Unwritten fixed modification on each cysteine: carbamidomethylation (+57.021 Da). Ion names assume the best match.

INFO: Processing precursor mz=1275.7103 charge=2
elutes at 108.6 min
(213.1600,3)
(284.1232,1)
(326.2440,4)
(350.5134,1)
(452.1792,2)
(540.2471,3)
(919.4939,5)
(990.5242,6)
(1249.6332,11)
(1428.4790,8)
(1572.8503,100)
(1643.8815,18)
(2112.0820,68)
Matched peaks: 919.49 -> y9, 990.52 -> y10 +A, 1249.63 -> y12 +CV, 1572.85 -> y15 +PLI, 1643.88 -> y16 +A, 2112.08 -> y21, 213.16 -> b2 +VL, 326.24 -> b3 +L, 284.12 -> int. PAD
ID: VLLLPADANAPLICVATGTGIAPFR (prob. 90%)
Modifications: only the fixed ones
Formula: C116H192N30O32S
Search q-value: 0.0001
Order taken from the database: V1-L2, P5-N9, P11-I13, C14-V15, T17-R25

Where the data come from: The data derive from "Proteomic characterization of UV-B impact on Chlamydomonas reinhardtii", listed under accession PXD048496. Species of origin: Chlamydomonas reinhardtii. The sample: material: cells, membrane-enriched pellet; treatment: UV-B; time: 16 h; medium: High Salt Medium. The peptides result from digestion with trypsin. Instrument used: Q Exactive HF.